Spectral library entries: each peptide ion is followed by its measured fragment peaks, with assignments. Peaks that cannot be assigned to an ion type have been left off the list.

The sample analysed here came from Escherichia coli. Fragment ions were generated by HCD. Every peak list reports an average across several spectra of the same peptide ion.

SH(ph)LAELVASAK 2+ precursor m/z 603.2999
  (554.311 100) parent-H3PO4 2+
  (788.451 23) y8
  (901.536 13) y9
  (305.065 9) b2
  (305.182 8) y3
  (376.219 7) y4
  (218.150 7) y2
  (717.414 7) y7
  (418.148 4) b3
  (588.372 4) y6
  (171.113 3) internal VA
  (475.284 3) y5
  (731.309 2) b6
  (200.139 1) y2-H2O
  (358.208 1) y4-H2O
Confidence: 99%